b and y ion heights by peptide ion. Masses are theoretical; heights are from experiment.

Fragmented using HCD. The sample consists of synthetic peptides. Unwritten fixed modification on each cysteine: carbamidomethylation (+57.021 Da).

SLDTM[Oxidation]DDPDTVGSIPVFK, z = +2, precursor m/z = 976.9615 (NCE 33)
147.113[50] "y1"
201.123[90] "b2"
294.181[300] "y2"
316.150[90] "b3"
393.250[40] "y3"
417.198[70] "b4"
490.302[1000] "y4"
564.233[20] "b5"
603.386[60] "y5"
679.260[20] "b6"
690.419[20] "y6"
747.440[260] "y7"
794.287[60] "b7"
846.508[70] "y8"
947.556[60] "y9"
1006.367[20] "b9"
1159.636[310] "y11"
1274.663[50] "y12"
1389.690[60] "y13"

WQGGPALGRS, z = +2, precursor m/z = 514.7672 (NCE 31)
300.677[30] "y6++"
315.145[160] "b2"
319.172[110] "y3"
372.167[20] "b3"
421.728[20] "y9++"
432.257[60] "y4"
503.294[20] "y5"
600.346[160] "y6"
657.368[120] "y7"
714.389[1000] "y8"
842.448[160] "y9"

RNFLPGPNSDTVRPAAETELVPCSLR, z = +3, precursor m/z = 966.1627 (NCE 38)
175.119[1000] "y1"
271.151[115] "b2"
375.235[96] "y3"
418.220[192] "b3"
531.304[808] "b4"
632.318[827] "y5"
685.378[231] "b6"
727.879[212] "b13++"
731.387[269] "y6"
844.471[346] "y7"
896.474[135] "b8"
899.978[692] "y16++"
911.963[135] "b17++"
962.487[96] "b18++"
973.514[115] "y8"
1027.009[577] "b19++"
1074.561[346] "y9"
1083.551[154] "b20++"
1098.533[789] "b10"
1106.555[115] "y20++"
1133.085[115] "b21++"
1183.592[423] "y22++"
1203.604[192] "y10"
1274.641[250] "y11"
1298.649[173] "b12"
1345.678[135] "y12"
1442.731[635] "y13"

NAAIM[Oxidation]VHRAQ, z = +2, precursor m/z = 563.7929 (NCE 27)
147.076[70] "y1"
186.087[690] "b2"
218.114[130] "y2"
257.124[1000] "b3"
370.208[270] "b4"
374.215[470] "y3"
379.192[150] "y6++"
435.734[450] "y7++"
455.240[240] "b8++"
471.253[940] "y8++"
490.758[330] "b9++"
506.771[300] "y9++"
511.274[580] "y4"
517.244[140] "b5"
610.342[330] "y5"
616.312[70] "b6"
753.371[90] "b7"
757.377[460] "y6"
870.461[280] "y7"
909.472[50] "b8"
941.499[160] "y8"
980.509[20] "b9"